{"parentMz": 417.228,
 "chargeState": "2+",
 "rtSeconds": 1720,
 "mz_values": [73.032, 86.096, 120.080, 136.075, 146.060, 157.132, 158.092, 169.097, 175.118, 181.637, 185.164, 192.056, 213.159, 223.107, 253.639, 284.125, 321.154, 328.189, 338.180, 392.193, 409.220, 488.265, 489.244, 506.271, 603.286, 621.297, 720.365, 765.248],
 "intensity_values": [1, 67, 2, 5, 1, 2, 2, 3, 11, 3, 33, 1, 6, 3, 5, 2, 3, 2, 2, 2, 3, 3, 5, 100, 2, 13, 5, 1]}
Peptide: IVDPAYR (0.99)
Modifications: none | Theoretical neutral mass: 832.4443 Da | Precursor neutral mass: 832.441 Da | Residues whose order the peaks leave open: none
Interpreted peaks: imm(L/I) 86.096; imm(Y) 136.075; y1-NH3 158.092; internal PA 169.097; y1 175.118; a2 185.164; b2 213.159; y4++ 253.639; internal DPA 284.125; y2-NH3 321.154; b3 328.189; y2 338.180; y3-NH3 392.193; y3 409.220; y4-NH3 489.244; y4 506.271; y5-H2O 603.286; y5 621.297; y6 720.365

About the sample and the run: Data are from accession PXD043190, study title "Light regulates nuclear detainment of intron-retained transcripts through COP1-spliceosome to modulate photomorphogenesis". The biological source of the sample is Arabidopsis thaliana. Sample conditions: genotype: DCS2 overexpression (YFP tag); treatment: immunoprecipitation bait DCS2 (YFP tag). Proteolysis: trypsin. Fragmentation by HCD; spectra measured on Orbitrap Fusion.